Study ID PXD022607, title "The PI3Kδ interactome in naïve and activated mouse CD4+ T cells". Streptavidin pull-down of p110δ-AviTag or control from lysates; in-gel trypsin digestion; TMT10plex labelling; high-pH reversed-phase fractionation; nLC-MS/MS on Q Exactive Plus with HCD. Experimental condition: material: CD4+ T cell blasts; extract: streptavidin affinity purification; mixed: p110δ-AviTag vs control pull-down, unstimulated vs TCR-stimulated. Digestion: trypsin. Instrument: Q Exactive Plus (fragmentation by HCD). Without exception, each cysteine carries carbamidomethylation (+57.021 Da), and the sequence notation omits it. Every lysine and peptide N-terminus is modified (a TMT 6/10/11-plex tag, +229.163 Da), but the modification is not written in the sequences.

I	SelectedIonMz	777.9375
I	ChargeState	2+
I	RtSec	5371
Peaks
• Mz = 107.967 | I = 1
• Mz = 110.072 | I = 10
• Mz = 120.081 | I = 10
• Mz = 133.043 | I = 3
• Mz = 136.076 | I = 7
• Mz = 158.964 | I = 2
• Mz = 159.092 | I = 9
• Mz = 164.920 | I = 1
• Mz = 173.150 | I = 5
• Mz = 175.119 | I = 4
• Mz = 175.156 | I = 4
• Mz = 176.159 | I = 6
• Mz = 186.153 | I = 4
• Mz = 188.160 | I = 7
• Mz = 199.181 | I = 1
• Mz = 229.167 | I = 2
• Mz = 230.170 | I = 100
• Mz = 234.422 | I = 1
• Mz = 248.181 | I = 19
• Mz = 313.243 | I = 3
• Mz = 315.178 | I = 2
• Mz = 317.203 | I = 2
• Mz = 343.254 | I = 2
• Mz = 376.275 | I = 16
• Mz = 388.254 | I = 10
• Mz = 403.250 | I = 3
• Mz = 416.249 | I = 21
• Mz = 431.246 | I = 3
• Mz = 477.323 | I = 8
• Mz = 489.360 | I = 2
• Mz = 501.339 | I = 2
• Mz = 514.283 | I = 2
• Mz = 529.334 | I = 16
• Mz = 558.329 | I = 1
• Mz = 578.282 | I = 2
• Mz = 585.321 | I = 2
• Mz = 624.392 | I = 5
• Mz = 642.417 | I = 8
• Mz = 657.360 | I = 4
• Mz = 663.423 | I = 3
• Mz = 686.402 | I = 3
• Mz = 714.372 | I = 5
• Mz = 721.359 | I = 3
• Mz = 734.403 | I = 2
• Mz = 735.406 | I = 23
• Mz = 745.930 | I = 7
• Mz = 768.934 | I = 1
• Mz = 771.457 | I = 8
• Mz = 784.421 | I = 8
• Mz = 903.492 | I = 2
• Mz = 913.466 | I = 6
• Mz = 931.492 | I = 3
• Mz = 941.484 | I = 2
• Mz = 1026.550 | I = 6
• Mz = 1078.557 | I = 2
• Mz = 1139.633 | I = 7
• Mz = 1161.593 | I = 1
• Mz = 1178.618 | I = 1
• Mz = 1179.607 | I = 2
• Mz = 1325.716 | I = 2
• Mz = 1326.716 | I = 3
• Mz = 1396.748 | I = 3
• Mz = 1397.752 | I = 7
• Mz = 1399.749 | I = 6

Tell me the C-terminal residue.
K, lysine.

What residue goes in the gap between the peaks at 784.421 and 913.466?
The residue matching the gap of 129.045 is glutamate (E), residue mass 129.043.

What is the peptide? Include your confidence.
WLLECFTK, probability 99%

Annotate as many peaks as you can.
376.275	y(1) +K
477.323	y(2) +T
624.392	y(3) +F
784.421	y(4) +C
913.466	y(5) +E
1026.550	y(6) +L
1139.633	y(7) +L
416.249	b(1) +W
529.334	b(2) +L
642.417	b(3) +L
771.457	b(4) +E
931.492	b(5) +C
1078.557	b(6) +F
1179.607	b(7) +T
1161.593	b(7)-H2O
388.254	a(1)
501.339	a(2)
903.492	a(5)
768.934	p-H2O 2+
120.081	F immonium
133.043	C(cam) immonium
159.092	W immonium
230.170	intact tag

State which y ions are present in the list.
y1, y2, y3, y4, y5, y6 and y7.

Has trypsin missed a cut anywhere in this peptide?
Missed sites: 0.

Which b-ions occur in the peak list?
b1, b2, b3, b4, b5, b6 and b7.

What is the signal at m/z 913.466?
The peak at m/z 913.466 comes from y(5), that is, the last 5 residues (ECFTK), charge 1+.